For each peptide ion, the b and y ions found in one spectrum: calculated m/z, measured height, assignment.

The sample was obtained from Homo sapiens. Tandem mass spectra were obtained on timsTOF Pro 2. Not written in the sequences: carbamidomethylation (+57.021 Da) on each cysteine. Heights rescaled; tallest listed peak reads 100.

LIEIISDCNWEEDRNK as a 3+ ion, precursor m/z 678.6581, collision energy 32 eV
227.175 39 b2+
356.218 96 b3+
417.257 58 y3+
469.302 54 b4+
532.284 71 y4+
582.386 40 b5+
625.765 68 y9++
661.326 52 y5+
683.278 86 y10++
726.794 65 y11++
783.336 100 y12++
790.369 67 y6+
839.878 36 y13++
904.399 74 y14++
976.448 44 y7+
1452.581 34 y11+

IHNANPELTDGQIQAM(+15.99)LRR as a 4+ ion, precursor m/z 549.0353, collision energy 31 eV
365.193 22 b3+
436.230 36 b4+
452.263 28 y7++
544.803 13 y9++
550.273 29 b5+
602.317 30 y10++
647.326 17 b6+
652.841 100 y11++
709.383 36 y12++
773.904 27 y13++
776.369 33 b7+
889.453 18 b8+
1088.599 2 y9+

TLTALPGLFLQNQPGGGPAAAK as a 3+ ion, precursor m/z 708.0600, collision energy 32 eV
316.187 87 b3+
387.224 69 b4+
500.308 41 b5+
514.298 12 y6+
628.341 46 y8+
678.357 100 y14++
725.394 81 y9+
767.466 73 b8+
811.936 49 y17++
853.453 56 y10+
903.997 75 y19++
914.535 83 b9+
1095.554 37 y12+
1269.720 65 b12+

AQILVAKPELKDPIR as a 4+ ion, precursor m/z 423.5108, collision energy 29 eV
314.692 15 y5++
371.235 50 y6++
385.256 63 y3+
435.756 68 y7++
484.282 74 y8++
500.283 100 y4+
532.329 50 b10++
548.330 52 y9++
583.848 73 y10++
596.377 66 b6+
628.378 73 y5+
633.382 44 y11++
741.462 32 y6+
870.504 78 y7+
967.557 84 y8+

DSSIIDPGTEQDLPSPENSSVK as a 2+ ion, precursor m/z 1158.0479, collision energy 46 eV
403.182 100 b4+
516.266 96 b5+
631.293 84 b6+
944.468 71 y9+
1300.638 81 y12+

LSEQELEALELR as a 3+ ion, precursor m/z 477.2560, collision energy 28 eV
417.246 64 y3+
458.225 84 b4+
530.330 55 y4+
601.367 60 y5+
730.409 100 y6+

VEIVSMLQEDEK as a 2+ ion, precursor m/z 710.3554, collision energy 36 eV
342.202 91 b3+
441.271 55 b4+
520.225 100 y4+
979.440 46 y8+
1078.509 49 y9+
1191.593 78 y10+

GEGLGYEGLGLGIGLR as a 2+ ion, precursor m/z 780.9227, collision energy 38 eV
345.224 73 y3+
414.198 84 b5+
515.330 100 y5+
577.262 24 b6+
628.414 76 y6+
685.436 62 y7+
706.304 93 b7+
763.326 26 b8+
798.520 38 y8+
855.541 44 y9+
876.410 53 b9+
984.584 55 y10+
1204.668 60 y12+

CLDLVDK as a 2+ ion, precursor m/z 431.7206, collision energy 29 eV
274.122 49 b2+
361.208 100 y3+
389.149 73 b3+
474.292 49 y4+
589.319 65 y5+
702.403 76 y6+
716.328 35 b6+

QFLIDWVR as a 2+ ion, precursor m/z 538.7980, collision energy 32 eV
389.218 31 b3+
460.267 71 y3+
575.294 100 y4+
688.378 88 y5+
801.462 50 y6+
803.409 31 b6+
902.477 22 b7+
948.530 14 y7+

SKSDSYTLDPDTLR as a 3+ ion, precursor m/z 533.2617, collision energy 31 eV
288.203 37 y2+
301.169 54 y5++
389.251 33 y3+
418.193 38 b4+
499.227 14 b9++
504.278 84 y4+
505.225 28 b5+
601.330 100 y5+
605.267 41 b11++
668.289 17 b6+
716.357 34 y6+
769.336 33 b7+
829.441 35 y7+
997.447 25 b9+

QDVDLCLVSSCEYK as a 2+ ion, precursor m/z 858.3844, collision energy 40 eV
244.093 100 b2+
310.176 20 y2+
343.161 62 b3+
458.188 44 b4+
571.272 63 b5+
599.249 42 y4+
686.281 40 y5+
731.303 66 b6+
773.313 56 y6+
844.387 30 b7+
872.382 27 y7+
943.455 44 b8+
985.466 41 y8+
1145.497 56 y9+
1373.608 28 y11+
1472.676 23 y12+

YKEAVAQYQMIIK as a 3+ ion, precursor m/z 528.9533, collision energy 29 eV
373.281 30 y3+
492.245 37 b4+
504.321 48 y4+
632.380 100 y5+
662.351 19 b6+
790.409 52 b7+
795.443 53 y6+

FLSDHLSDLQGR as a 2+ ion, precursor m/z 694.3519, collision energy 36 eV
261.160 57 b2+
360.199 39 y3+
473.283 38 y4+
588.310 82 y5+
600.278 42 b5+
675.342 100 y6+
713.362 60 b6+
788.426 40 y7+
800.394 47 b7+
915.421 51 b8+
925.485 43 y8+
1028.505 32 b9+
1127.544 36 y10+